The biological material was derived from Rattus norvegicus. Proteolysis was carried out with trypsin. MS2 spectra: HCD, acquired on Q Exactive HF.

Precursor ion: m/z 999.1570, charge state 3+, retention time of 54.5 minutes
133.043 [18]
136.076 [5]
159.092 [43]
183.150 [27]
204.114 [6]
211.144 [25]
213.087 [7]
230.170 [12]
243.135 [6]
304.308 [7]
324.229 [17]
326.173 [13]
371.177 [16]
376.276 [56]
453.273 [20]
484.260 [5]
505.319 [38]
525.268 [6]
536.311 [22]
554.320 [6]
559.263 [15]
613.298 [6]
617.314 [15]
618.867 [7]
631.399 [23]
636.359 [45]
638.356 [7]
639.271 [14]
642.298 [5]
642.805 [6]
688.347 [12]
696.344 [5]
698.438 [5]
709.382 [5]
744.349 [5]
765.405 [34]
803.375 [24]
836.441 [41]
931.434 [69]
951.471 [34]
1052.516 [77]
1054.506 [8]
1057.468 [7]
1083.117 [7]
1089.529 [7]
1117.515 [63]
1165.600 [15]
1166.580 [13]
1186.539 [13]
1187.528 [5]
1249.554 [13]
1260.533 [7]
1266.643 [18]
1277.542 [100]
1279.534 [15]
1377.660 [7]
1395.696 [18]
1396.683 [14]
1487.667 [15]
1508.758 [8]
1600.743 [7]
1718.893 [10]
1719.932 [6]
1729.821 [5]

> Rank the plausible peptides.
#1 (+229.16)-NTGDADQWC(+57.02)PLLETLTDAEMEK(+229.16) (confident, 99%)

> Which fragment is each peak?
376.276 = y1, 505.319 = y2, 636.359 = y3, 765.405 = y4, 836.441 = y5, 951.471 = y6, 1052.516 = y7, 1165.600 = y8, 1266.643 = y9, 1395.696 = y10, 1508.758 = y11, 1718.893 = y13, 617.314 = b4, 688.347 = b5, 803.375 = b6, 931.434 = b7, 1117.515 = b8, 1277.542 = b9, 1487.667 = b11, 1729.821 = b13, 1260.533 = b9-NH3, 1249.554 = a9, 183.150 = internal PL-CO, 211.144 = internal PL, 243.135 = internal LE, 324.229 = internal PLL, 371.177 = internal C(+57.02)PL, 453.273 = internal PLLE, 484.260 = internal C(+57.02)PLL, 554.320 = internal PLLET, 133.043 = immonium C(cam), 159.092 = immonium W, 230.170 = cleaved tag

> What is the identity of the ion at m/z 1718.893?
At m/z 1718.893 the ion is y13, which denotes the last 13 residues (PLLETLTDAEMEK), charge 1+.

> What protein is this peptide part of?
SWI/SNF-related matrix-associated actin-dependent regulator of chromatin subfamily B member 1 (Smarcb1, A0ABK0KYM1), residues 365 to 386.

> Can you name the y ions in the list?
y1, y2, y3, y4, y5, y6, y7, y8, y9, y10, y11 and y13.

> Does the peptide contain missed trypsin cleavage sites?
The peptide contains none.